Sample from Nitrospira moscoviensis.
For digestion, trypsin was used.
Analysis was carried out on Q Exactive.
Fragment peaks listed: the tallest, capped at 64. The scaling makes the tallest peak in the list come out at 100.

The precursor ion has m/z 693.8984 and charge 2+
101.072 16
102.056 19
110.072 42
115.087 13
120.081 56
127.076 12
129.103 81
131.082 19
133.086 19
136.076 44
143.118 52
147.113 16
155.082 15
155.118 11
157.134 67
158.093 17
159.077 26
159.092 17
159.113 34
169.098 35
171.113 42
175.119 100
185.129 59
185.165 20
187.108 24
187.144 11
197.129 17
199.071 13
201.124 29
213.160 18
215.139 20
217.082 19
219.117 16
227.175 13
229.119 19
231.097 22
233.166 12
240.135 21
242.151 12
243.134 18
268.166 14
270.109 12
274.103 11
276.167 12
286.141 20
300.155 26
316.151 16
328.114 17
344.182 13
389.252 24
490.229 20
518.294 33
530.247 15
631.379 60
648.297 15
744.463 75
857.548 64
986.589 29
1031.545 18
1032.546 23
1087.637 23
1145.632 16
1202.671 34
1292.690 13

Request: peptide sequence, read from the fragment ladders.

In neutral form, the 2+ precursor at m/z 693.8984 has a mass of 1385.782 Da.

With water plus a proton (19.018) as the starting point, the y ladder from the C-terminus reads:
y1 175.119: +156.101 = R
y2 276.167: +101.048 = T
y3 389.252: +113.085 = L/I
y4 518.294: +129.042 = E
y5 631.379: +113.085 = L/I
y6 744.463: +113.084 = L/I
y7 857.548: +113.085 = L/I
y8 986.589: +129.041 = E
y9 1087.637: +101.048 = T
y10 1202.671: +115.034 = D
Beyond the last y ion, up to the whole peptide (MH+): 184.12 = a gap that could be A + L/I

Start at 1.007 (a proton) and follow the b series from the N-terminus:
b2 185.129: +184.122 = a gap that could be A + L/I
b3 300.155: +115.026 = D
b5 530.247: +230.092 = a gap that could be E + T, or M + V

From these steps alone: [184.122 Da]DTELLLELTR. I and L are not distinguished.

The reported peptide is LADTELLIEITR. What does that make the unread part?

- LA: calculated 184.121, observed 184.122
Whole peptide: calculated 1385.777 Da, measured 1385.782.

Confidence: firm, 99%
Labelled peaks: imm. E at 102.056, a2 at 157.134, y1-NH3 at 158.093, y1 at 175.119, b2 at 185.129, y2 at 276.167, b3 at 300.155, int TEL at 344.182, y3 at 389.252, y4 at 518.294, b5 at 530.247, y5 at 631.379, y6 at 744.463, y7 at 857.548, y8 at 986.589, y9 at 1087.637, y10 at 1202.671